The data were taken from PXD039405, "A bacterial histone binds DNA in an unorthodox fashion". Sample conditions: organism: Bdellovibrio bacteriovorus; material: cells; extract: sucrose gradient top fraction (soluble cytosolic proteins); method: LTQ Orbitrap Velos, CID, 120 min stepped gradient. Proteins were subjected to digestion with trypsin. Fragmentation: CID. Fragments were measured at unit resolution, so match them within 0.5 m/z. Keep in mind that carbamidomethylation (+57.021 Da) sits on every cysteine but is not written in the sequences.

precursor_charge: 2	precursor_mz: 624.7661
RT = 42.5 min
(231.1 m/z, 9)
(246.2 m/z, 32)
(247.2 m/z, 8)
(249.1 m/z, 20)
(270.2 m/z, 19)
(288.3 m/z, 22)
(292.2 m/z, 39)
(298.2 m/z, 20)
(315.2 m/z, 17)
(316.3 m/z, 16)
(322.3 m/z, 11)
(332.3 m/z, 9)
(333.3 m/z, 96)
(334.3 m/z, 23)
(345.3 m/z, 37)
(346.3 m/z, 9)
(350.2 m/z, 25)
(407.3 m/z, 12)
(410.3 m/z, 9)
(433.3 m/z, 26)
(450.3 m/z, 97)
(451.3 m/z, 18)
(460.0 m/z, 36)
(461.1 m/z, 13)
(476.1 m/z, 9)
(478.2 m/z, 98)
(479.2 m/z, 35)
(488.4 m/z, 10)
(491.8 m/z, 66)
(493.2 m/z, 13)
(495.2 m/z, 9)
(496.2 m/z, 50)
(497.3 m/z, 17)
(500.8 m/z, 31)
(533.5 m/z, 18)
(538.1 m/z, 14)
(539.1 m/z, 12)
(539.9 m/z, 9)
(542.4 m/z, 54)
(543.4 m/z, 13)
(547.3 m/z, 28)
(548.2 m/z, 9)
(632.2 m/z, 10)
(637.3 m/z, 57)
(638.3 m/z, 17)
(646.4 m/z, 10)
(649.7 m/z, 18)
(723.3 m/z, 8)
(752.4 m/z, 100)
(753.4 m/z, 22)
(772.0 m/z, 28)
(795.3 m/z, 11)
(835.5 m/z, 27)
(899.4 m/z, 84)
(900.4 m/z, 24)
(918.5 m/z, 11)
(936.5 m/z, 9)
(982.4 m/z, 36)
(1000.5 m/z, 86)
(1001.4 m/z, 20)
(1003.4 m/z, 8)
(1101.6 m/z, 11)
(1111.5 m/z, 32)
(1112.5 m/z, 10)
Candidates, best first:
  M(+15.99)TTM(+15.99)DEYVAR (99%)
Precursor error: +1.1 ppm
Bonds covered: 7 of 9
Taxon: Bdellovibrio bacteriovorus
Stretches of unproven order: E6-Y7, A9-R10
What each peak is: 231.1 b2-H2O | 246.2 y2 | 249.1 b2 | 345.3 y3 | 350.2 b3 | 450.3 y7^2 | 500.8 y8^2 | 637.3 y5 | 638.3 y5 13C | 723.3 b6-H2O | 752.4 y6 | 753.4 y6 13C | 899.4 y7 | 900.4 y7 13C | 1000.5 y8 | 1001.4 y8 13C | 1003.4 b8 | 1101.6 y9